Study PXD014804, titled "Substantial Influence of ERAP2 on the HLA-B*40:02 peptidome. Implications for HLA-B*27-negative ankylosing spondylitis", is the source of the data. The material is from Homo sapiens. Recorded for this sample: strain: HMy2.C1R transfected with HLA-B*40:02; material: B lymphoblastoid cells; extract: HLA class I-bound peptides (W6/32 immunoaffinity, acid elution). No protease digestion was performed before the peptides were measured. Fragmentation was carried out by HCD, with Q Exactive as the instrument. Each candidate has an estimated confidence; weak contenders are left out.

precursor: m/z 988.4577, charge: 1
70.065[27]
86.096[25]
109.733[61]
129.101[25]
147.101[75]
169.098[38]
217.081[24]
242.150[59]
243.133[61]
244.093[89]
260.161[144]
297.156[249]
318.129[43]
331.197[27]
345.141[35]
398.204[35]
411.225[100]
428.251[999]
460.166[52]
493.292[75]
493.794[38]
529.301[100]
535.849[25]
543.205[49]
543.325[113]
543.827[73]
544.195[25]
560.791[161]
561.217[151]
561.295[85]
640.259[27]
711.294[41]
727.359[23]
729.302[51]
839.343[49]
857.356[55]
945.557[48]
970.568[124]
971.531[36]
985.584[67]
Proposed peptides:
1. NETDTPAQL (0.99)
Elemental formula: C40H65N11O18
Share of listed intensity explained: 70%
Cleavages seen: 7 of 8
Measured neutral mass: 987.450 Da
Order not shown by the fragments: N1-E2
Fragment matches:
70.065 Imm-P
86.096 Imm-L/I
169.098 int. PA
217.081 int. TD
242.150 y2-H2O
244.093 b2
260.161 y2
297.156 int. PAQ
318.129 int. TDT
331.197 y3
345.141 b3
398.204 int. TPAQ
411.225 y4-NH3
428.251 y4
460.166 b4
529.301 y5
543.205 b5-H2O
544.195 b5-NH3
561.217 b5
640.259 b6-H2O
711.294 b7-H2O
727.359 y7-H2O
729.302 b7
839.343 b8-H2O
857.356 b8